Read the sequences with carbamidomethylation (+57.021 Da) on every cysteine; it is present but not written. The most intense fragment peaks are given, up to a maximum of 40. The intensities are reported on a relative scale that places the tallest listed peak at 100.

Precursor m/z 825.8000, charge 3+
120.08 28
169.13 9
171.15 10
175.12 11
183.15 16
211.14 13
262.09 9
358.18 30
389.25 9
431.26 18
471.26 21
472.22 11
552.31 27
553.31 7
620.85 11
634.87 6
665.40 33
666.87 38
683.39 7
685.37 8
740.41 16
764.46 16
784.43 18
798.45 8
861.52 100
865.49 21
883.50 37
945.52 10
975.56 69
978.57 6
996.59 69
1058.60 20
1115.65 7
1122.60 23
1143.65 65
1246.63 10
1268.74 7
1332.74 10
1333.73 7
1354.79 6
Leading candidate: VVSLFHTVIFPLM[Oxidation]NPVIYTLR
P(correct): 99%
Competing matches: none in contention
Mods: oxidation on M13 | Theoretical neutral mass: 2474.3760 Da | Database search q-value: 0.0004 | Order not fixed by the main ion series: V1-H6, T19-L20
Assigned peaks: imm F = 120.08, a2 = 171.15, y1 = 175.12, internal-PL-CO = 183.15, internal-PL = 211.14, internal-M[Oxidation]N = 262.09, internal-PLM[Oxidation] = 358.18, y3 = 389.25, y7++ = 431.26, internal-PLM[Oxidation]N = 472.22, y4 = 552.31, y4 iso1 = 553.31, b11++ = 620.85, y11-CH4SO++ = 634.87, y5 = 665.40, y11++ = 666.87, b6 = 683.39, y12++ = 740.41, y6 = 764.46, b7 = 784.43, y7 = 861.52, b8-H2O = 865.49, b8 = 883.50, y8 = 975.56, b9-H2O = 978.57, b9 = 996.59, y9-CH4SO = 1058.60, a10 = 1115.65, y9 = 1122.60, b10 = 1143.65, y11-CH4SO = 1268.74, y11 = 1332.74, y11 iso1 = 1333.73

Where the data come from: Sample details: run type: standard; material: synthetic tryptic peptide pool. Which instrument and fragmentation? Orbitrap Fusion ETD and HCD. Material: synthetic peptides.